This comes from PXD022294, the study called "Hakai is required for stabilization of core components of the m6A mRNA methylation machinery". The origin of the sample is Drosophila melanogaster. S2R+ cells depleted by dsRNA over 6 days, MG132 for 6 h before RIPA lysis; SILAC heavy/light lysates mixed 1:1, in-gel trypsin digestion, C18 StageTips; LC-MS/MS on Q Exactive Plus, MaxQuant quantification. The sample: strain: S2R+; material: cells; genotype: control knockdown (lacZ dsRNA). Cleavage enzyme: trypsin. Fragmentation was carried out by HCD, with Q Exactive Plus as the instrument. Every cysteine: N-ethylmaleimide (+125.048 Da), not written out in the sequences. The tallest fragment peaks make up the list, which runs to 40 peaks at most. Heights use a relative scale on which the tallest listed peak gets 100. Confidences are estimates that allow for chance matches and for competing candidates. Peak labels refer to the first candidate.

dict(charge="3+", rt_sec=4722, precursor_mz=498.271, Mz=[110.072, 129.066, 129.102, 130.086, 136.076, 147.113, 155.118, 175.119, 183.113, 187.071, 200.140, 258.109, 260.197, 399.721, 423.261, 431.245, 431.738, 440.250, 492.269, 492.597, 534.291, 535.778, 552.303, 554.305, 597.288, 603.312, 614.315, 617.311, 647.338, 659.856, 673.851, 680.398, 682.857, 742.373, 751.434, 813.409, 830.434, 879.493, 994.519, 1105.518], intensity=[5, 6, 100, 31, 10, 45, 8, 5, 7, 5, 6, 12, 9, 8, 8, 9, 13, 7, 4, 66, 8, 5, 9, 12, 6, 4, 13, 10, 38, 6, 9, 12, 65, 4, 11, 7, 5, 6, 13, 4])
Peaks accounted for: 147.113 = y1; 260.197 = y2; 423.261 = y3; 552.303 = y4; 680.398 = y5; 751.434 = y6; 879.493 = y7; 440.250 = y7^2+; 994.519 = y8; 554.305 = y9^2+; 647.338 = y11^2+; 682.857 = y12^2+; 200.140 = b2; 614.315 = b6; 742.373 = b7; 813.409 = b8; 535.778 = b10^2+; 617.311 = b11^2+; 673.851 = b12^2+; 129.102 = y1-H2O; 130.086 = y1-NH3; 534.291 = y4-H2O; 431.245 = y7-H2O^2+; 431.738 = y7-NH3^2+; 183.113 = b2-NH3; 597.288 = b6-NH3; 492.269 = prec-H2O^3+; 492.597 = prec-NH3^3+; 129.066 = internal-AG; 187.071 = internal-GE; 258.109 = internal-AGE; 136.076 = imm. Y
Putative peptide: KAGEIDQAKEYLK
Certainty: near certain
Modified residues: none; Intensity explained: 93%; Bonds covered: 11 of 12; Protein match: Coiled-coil and C2 domain-containing protein 1-like (l(2)gd1, Q9VKJ9); Protein's organism: Drosophila melanogaster; Order not fixed by the main ion series: G3-E4